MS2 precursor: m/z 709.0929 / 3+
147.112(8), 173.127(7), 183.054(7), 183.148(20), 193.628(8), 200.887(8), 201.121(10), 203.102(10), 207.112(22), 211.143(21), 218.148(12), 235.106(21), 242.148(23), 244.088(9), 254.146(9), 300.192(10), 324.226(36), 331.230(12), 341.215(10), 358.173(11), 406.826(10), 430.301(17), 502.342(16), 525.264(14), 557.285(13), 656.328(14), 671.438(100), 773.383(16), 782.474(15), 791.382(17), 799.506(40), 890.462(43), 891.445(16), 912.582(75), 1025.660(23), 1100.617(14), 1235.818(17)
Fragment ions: 147.112 y1, 218.148 y2, 331.230 y3, 430.301 y4, 671.438 y7, 799.506 y8, 912.582 y9, 1025.660 y10, 1235.818 y12, 235.106 b2, 791.382 b7, 890.462 b8, 1100.617 b10, 201.121 y2-NH3, 782.474 y8-NH3, 773.383 b7-H2O, 207.112 a2, 183.148 int PI-CO, 211.143 int PI, 242.148 int LQ, 300.192 int TVV, 324.226 int PIL, 341.215 int GLAV
Shortlist:
* AYLDQTVVPILLQGLAVLAK 0.99
Mods: none
Formula: C100H169N23O27
Explained intensity: 79%
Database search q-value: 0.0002
Neutral mass: 2124.257 Da
Order not fixed by the main ion series: A1-Y2, L3-V7, P9-I10, G14-A16

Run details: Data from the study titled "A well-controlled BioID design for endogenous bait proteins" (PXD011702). The sample was prepared from Homo sapiens. Peptides were generated by digestion with trypsin. Data acquired on Q Exactive. Multiply charged fragments may be listed at their singly charged m/z, since the data were charge-deconvoluted.